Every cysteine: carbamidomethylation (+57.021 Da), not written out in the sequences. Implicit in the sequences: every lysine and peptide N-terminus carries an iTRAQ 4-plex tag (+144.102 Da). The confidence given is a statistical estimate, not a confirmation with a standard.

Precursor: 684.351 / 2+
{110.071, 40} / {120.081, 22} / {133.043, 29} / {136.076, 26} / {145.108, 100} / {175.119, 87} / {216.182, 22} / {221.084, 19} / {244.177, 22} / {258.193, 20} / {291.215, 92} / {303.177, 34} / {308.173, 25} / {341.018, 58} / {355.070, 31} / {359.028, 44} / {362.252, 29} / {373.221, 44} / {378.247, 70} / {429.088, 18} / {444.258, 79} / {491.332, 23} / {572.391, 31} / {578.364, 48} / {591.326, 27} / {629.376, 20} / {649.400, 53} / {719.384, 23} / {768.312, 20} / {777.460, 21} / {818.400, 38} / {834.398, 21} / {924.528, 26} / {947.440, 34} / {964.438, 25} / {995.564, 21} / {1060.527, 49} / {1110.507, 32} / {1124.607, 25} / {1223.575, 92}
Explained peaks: 136.076 = Imm-Y, 145.108 = whole tag, 175.119 = y1, 303.177 = y2, 308.173 = b1, 818.400 = y7, 947.440 = y8, 1060.527 = y9
Sequence: YLESLGEEQR
Reliability: 99%
Monoisotopic mass: 1366.6850 Da; Intensity explained: 25%; Bonds covered: 5 of 9; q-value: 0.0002; Source protein: Nucleobindin-1 (Nucb1, Q02819); Protein's organism: Mus musculus; Order not fixed by the main ion series: S4-E8

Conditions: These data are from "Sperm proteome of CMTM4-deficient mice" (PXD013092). Sampled organism(s): Mus musculus. The sample: material: sperm; itraq mix: Cmtm4 knockout and wild type. The protease used was trypsin. Note that the instrument was Q Exactive.